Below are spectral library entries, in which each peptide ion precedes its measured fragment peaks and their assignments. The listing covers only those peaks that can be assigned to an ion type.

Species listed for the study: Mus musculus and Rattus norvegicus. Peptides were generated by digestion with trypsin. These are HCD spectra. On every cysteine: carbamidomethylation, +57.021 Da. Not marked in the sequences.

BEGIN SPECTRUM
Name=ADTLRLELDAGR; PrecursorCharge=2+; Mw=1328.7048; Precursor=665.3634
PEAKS
112.087 : 7% "imm R-NH3"
157.109 : 2% "y1-H2O"
158.093 : 16% "y1-NH3"
159.078 : 2% "a2"
175.120 : 29% "y1"
187.072 : 5% "b2"
187.145 : 4% "internal TL-CO"
197.130 : 2% "internal TL-H2O"
215.115 : 7% "y2-NH3"
215.140 : 4% "internal TL"
217.083 : 1% "internal DT"
232.142 : 4% "y2"
244.094 : 2% "internal DAG"
270.109 : 4% "b3-H2O"
286.150 : 7% "y3-NH3"
288.120 : 10% "b3"
303.179 : 100% "y3"
371.243 : 2% "internal TLR"
383.193 : 2% "b4-H2O"
418.206 : 3% "y4"
531.291 : 9% "y5"
540.281 : 2% "b5-NH3"
557.307 : 5% "b5"
572.329 : 40% "y10²⁺"
660.329 : 8% "y6"
771.434 : 2% "a7"
773.417 : 14% "y7"
799.434 : 7% "b7"
1025.570 : 2% "y9-NH3"
1027.545 : 33% "b9"
END SPECTRUM
Match probability: 0.99